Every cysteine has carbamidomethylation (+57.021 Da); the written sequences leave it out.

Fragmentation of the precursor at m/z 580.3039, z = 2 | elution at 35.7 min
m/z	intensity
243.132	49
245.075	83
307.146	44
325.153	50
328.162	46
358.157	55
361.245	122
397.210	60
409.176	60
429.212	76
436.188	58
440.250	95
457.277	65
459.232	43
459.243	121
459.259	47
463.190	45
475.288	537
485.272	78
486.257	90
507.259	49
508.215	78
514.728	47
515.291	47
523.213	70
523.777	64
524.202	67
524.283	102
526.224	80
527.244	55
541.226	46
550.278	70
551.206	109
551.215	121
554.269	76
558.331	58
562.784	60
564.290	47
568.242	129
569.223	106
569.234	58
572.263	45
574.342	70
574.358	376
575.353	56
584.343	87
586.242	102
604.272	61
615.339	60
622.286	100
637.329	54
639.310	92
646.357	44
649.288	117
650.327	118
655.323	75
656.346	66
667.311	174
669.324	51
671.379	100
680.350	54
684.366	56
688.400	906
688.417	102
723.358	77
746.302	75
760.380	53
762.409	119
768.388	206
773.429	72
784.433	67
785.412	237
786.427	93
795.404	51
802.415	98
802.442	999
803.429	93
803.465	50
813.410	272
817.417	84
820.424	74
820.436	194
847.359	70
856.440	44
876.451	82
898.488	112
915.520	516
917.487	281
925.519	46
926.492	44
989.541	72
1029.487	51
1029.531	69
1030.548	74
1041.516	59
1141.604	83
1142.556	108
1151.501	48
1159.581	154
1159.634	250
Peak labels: [(361.25, "y3+"), (475.29, "y4+"), (574.36, "y5+"), (688.40, "y6+"), (802.44, "y7+"), (915.52, "y8+"), (1030.55, "y9+"), (245.08, "b2+"), (358.16, "b3+"), (586.24, "b5+"), (457.28, "y4-H2O+"), (671.38, "y6-NH3+"), (784.43, "y7-H2O+"), (785.41, "y7-NH3+"), (898.49, "y8-NH3+"), (507.26, "y9-NH3++"), (568.24, "b5-H2O+"), (569.22, "b5-NH3+"), (667.31, "b6-H2O+"), (328.16, "internal-NNV")]
Top hit: EDLNNVNTLK
Match probability: 99%
Mods: none
Formula: C48H82N14O19
Error: +4.5 ppm
Backbone bonds with an ion: 7 of 9
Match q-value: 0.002
Measured neutral mass: 1158.593 Da
Termini: one end was not made by the enzyme

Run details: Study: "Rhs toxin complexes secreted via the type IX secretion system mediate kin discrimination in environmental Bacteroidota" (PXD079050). The sample under study is from Chryseobacterium nematophagum. For digestion, trypsin was used. Instrument for these spectra: timsTOF HT.